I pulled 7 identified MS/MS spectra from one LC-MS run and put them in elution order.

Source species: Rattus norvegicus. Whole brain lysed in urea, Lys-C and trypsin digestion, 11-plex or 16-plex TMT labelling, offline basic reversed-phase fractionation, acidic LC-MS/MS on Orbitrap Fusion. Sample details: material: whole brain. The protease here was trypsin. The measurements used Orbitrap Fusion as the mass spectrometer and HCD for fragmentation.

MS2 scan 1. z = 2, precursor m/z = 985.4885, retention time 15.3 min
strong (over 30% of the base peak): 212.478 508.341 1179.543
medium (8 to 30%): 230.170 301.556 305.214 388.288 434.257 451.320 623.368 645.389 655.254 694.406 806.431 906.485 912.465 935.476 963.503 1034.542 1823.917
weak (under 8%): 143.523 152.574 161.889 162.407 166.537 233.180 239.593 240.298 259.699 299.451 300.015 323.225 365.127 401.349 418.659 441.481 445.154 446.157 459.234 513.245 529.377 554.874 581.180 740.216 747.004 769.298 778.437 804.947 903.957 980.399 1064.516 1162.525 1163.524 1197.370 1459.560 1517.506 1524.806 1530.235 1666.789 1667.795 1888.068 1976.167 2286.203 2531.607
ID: [+304.2071]-EVWSEEDQLFEVR (85%)
Formula: C82[13C]7H133N19[15N]2O29
Measured neutral mass: 1968.962 Da
Ions assigned: whole tag = 305.214, b1 = 434.257, a4 = 778.437, b4 = 806.431, b5 = 935.476, b6 = 1064.516, b7 = 1179.543

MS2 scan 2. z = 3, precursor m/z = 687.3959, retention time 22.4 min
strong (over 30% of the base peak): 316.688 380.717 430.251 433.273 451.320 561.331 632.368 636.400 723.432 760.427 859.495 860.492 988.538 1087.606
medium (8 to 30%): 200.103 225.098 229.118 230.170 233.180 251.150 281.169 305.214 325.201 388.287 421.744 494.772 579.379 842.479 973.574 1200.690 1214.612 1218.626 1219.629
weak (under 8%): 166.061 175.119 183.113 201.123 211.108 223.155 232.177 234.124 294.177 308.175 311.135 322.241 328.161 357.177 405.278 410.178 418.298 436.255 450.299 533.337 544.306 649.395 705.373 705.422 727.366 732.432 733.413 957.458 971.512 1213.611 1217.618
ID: [+304.2071]-QQAQVEVIHSGQK[+304.2071] (99%)
Formula: C77[13C]14H152N22[15N]4O27
Measured neutral mass: 2059.166 Da
Ions assigned: int(QA) = 200.103, int(VE-CO) = 201.123, int(VE-H2O) = 211.108, int(IH-CO) = 223.155, int(HS) = 225.098, int(VE) = 229.118, int(IH) = 251.150, whole tag = 305.214, int(QAQ) = 328.161, int(QVE) = 357.177, a1 = 405.278, int(HSGQ) = 410.178, y5-H2O++ = 421.744, b1 = 433.273, y1 = 451.320, a2 = 533.337, b2-NH3 = 544.306, b2 = 561.331, y2 = 579.379, b3 = 632.368, y3 = 636.400, y4-H2O = 705.422, y4 = 723.432, a4 = 732.432, b4 = 760.427, b5 = 859.495, y5 = 860.492, b6-NH3 = 971.512, y6 = 973.574, b6 = 988.538, b7 = 1087.606, b8 = 1200.690

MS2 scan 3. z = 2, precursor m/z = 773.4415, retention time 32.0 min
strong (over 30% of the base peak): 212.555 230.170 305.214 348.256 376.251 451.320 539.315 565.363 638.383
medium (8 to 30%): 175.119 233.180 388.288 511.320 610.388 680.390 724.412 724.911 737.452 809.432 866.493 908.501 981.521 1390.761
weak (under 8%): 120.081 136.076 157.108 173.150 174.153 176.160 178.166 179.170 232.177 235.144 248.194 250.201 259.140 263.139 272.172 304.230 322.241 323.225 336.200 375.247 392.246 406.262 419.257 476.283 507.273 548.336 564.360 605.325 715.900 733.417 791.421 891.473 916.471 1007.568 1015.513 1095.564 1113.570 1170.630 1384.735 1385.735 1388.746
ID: [+304.2071]-AYVVEDNK[+304.2071] (99%)
Formula: C57[13C]14H114N12[15N]4O21
Measured neutral mass: 1544.868 Da
Ions assigned: immonium Y = 136.076, int(YV-CO) = 235.144, int(YV) = 263.139, whole tag = 305.214, a1 = 348.256, b1 = 376.251, y1 = 451.320, a2 = 511.320, b2 = 539.315, y2-NH3 = 548.336, y2 = 565.363, a3 = 610.388, b3 = 638.383, y3 = 680.390, b4 = 737.452, y4-H2O = 791.421, y4 = 809.432, b5 = 866.493, y5-NH3 = 891.473, y5 = 908.501, b6 = 981.521, y6 = 1007.568, b7 = 1095.564, y7 = 1170.630

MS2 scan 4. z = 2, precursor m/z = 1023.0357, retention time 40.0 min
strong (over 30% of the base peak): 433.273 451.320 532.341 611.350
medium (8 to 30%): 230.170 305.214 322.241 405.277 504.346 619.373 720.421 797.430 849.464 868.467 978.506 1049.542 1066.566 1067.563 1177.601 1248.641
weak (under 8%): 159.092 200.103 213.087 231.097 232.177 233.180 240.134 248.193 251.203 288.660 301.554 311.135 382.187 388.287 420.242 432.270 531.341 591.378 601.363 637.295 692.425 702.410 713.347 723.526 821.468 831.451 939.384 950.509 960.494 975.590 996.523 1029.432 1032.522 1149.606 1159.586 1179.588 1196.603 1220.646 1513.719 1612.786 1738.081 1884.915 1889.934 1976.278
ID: [+304.2071]-QVSTEEAQAWC[+57.0215]K[+304.2071] (99%)
Formula: C76[13C]14H143N19[15N]4O28S
Measured neutral mass: 2044.057 Da
Ions assigned: immonium W = 159.092, int(AQ) = 200.103, int(TE-H2O) = 213.087, int(TE) = 231.097, whole tag = 305.214, a1 = 405.277, b1 = 433.273, y1 = 451.320, a2 = 504.346, b2 = 532.341, a3 = 591.378, b3-H2O = 601.363, y2 = 611.350, b3 = 619.373, a4 = 692.425, b4-H2O = 702.410, b4 = 720.421, y3 = 797.430, a5 = 821.468, b5-H2O = 831.451, b5 = 849.464, y4 = 868.467, a6 = 950.509, b6-H2O = 960.494, b6 = 978.506, y5 = 996.523, b7-NH3 = 1032.522, b7 = 1049.542, y6 = 1067.563, a8 = 1149.606, b8-H2O = 1159.586, b8 = 1177.601, y7-NH3 = 1179.588, y7 = 1196.603, a9 = 1220.646, b9 = 1248.641, y10 = 1513.719, y11 = 1612.786

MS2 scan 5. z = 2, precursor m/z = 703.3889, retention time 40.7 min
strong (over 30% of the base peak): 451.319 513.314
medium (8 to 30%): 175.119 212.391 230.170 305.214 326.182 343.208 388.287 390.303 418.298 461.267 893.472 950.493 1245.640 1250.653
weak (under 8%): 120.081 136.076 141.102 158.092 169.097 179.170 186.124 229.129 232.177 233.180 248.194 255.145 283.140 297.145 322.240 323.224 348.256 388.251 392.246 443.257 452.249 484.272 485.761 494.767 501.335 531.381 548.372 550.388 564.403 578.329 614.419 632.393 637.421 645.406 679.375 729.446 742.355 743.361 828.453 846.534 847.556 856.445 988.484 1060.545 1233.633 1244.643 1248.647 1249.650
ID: [+304.2071]-IC[+57.0215]TVDGIPAR (90%)
Formula: C54[13C]7H105N15[15N]2O18S
Measured neutral mass: 1404.763 Da
Ions assigned: int(PA-CO) = 141.102, y1-NH3 = 158.092, int(PA) = 169.097, y1 = 175.119, y2-NH3 = 229.129, whole tag = 305.214, y3-NH3 = 326.182, y3 = 343.208, a1 = 390.303, b1 = 418.298, y5 = 513.314, b2 = 578.329, b3 = 679.375, y8 = 828.453, b5 = 893.472, b6 = 950.493, y9 = 988.484

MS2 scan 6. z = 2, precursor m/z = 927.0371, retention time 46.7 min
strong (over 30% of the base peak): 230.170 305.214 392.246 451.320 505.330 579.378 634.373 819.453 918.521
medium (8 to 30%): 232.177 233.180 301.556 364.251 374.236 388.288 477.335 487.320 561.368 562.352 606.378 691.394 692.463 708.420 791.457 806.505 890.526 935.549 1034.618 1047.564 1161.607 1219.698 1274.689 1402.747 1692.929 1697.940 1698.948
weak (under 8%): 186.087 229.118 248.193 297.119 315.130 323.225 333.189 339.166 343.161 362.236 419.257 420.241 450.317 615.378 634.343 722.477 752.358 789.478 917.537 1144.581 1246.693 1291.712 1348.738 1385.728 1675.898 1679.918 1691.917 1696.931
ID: [+304.2071]-SLEGQVENLQK[+304.2071] (99%)
Formula: C68[13C]14H139N17[15N]4O26
Measured neutral mass: 1852.060 Da
Ions assigned: int(GQ) = 186.087, int(VE) = 229.118, int(EGQ-H2O) = 297.119, whole tag = 305.214, int(EGQ) = 315.130, int(VEN) = 343.161, a1 = 364.251, b1 = 392.246, y1 = 451.320, a2 = 477.335, b2-H2O = 487.320, b2 = 505.330, y2-H2O = 561.368, y2-NH3 = 562.352, y2 = 579.378, a3 = 606.378, b3 = 634.373, b4 = 691.394, y3 = 692.463, y4-NH3 = 789.478, a5 = 791.457, y4 = 806.505, b5 = 819.453, a6 = 890.526, y5-H2O = 917.537, b6 = 918.521, y5 = 935.549, y6 = 1034.618, b7 = 1047.564, b8-NH3 = 1144.581, b8 = 1161.607, y8 = 1219.698, a9 = 1246.693, b9 = 1274.689, y9 = 1348.738, b10-NH3 = 1385.728, b10 = 1402.747

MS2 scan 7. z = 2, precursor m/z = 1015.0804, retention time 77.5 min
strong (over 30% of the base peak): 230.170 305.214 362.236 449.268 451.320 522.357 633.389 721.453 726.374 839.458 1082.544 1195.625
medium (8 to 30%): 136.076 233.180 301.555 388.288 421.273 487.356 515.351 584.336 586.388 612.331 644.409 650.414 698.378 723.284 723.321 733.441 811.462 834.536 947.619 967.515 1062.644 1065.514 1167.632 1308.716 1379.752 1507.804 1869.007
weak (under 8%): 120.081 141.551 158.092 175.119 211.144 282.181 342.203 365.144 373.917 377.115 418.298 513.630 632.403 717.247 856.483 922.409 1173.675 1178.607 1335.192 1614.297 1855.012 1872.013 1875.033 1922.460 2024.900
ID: [+304.2071]-GSYNLQDLLAQAK[+304.2071] (99%)
Formula: C78[13C]14H151N19[15N]4O27
Measured neutral mass: 2028.146 Da
Ions assigned: immonium Y = 136.076, whole tag = 305.214, int(DLL) = 342.203, b1 = 362.236, int(SYN) = 365.144, a2 = 421.273, b2 = 449.268, y1 = 451.320, y2 = 522.357, a3 = 584.336, b3 = 612.331, y3-H2O = 632.403, y3-NH3 = 633.389, y3 = 650.414, a4 = 698.378, y4 = 721.453, b4 = 726.374, a5 = 811.462, y5 = 834.536, b5 = 839.458, y6 = 947.619, b6 = 967.515, y7 = 1062.644, b7-NH3 = 1065.514, b7 = 1082.544, a8 = 1167.632, y8-NH3 = 1173.675, b8-NH3 = 1178.607, b8 = 1195.625, b9 = 1308.716, b10 = 1379.752, b11 = 1507.804